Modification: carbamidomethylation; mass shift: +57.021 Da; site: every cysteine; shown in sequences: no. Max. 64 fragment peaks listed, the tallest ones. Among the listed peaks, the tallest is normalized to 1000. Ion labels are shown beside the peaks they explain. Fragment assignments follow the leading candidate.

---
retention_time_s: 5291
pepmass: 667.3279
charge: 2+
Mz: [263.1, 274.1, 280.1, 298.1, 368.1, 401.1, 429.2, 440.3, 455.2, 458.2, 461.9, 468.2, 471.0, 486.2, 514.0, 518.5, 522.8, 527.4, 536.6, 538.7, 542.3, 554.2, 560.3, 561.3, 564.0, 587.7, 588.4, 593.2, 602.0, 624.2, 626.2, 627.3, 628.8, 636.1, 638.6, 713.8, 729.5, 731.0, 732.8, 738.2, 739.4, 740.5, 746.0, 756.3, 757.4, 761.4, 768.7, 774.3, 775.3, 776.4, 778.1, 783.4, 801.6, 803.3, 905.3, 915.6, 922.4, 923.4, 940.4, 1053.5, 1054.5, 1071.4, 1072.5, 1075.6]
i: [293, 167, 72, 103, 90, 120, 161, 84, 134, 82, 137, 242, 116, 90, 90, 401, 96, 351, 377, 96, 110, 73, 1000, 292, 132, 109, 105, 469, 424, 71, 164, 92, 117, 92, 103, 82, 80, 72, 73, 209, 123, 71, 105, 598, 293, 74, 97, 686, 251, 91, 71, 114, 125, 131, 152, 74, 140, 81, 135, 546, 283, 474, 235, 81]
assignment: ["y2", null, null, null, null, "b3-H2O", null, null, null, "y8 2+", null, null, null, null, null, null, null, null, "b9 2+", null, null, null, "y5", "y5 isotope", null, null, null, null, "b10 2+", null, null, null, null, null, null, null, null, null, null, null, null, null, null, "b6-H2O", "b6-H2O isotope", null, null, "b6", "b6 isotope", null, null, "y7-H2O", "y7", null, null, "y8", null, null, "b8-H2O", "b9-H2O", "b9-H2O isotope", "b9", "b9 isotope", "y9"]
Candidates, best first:
  EECNKLPSIMI (confidence 99%)
Calculated monoisotopic mass: 1332.6418 Da
Mass error: -0.4 ppm
Source protein: Putative phospho-2-dehydro-3-deoxyheptonate aldolase (SPAC24H6.10c, Q09755)
Protein positions: 269-279
Taxon: Schizosaccharomyces pombe
Precursor neutral mass: 1332.641 Da

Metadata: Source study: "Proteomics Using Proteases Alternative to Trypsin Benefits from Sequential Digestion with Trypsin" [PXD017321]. Sample from Schizosaccharomyces pombe OY26. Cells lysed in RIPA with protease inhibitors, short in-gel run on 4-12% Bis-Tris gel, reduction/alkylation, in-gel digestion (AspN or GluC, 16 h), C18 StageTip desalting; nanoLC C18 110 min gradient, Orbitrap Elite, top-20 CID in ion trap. Experimental condition: strain: oy26; material: whole cell lysate; extract: in-gel digest with AspN. The protease used was Asp-N. Spectra were recorded on LTQ Orbitrap Elite using CID fragmentation. MS2 resolution: low (0.5 m/z tolerance).